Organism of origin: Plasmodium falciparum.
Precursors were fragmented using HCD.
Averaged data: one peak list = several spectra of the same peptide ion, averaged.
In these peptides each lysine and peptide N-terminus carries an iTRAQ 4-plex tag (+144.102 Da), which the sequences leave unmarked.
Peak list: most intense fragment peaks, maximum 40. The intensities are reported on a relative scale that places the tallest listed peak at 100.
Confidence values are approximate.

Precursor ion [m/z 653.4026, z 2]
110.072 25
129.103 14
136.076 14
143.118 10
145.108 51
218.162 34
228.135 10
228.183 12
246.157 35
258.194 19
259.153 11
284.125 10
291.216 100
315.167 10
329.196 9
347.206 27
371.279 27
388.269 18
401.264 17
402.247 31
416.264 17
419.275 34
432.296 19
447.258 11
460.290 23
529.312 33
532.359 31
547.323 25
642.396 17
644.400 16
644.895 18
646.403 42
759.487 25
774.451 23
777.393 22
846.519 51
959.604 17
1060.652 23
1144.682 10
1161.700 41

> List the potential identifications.
TTLSLNLQK
Estimated probability: 99%

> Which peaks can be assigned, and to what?
291.22 = y1, 419.28 = y2, 532.36 = y3, 646.40 = y4, 759.49 = y5, 846.52 = y6, 959.60 = y7, 1060.65 = y8, 246.16 = b1, 347.21 = b2, 460.29 = b3, 547.32 = b4, 774.45 = b6, 401.26 = y2-H2O, 402.25 = y2-NH3, 329.20 = b2-H2O, 529.31 = b4-H2O, 642.40 = b5-H2O, 218.16 = a1, 432.30 = a3, 644.40 = precursor-H2O(2+), 644.90 = precursor-NH3(2+), 228.14 = internal LN, 315.17 = internal SLN, 145.11 = cleaved tag

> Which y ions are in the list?
y1, y2, y3, y4, y5, y6, y7 and y8.

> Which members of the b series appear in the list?
b1, b2, b3, b4 and b6.

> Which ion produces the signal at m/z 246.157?
m/z 246.157 is b1: the first residue (T), charge 1+.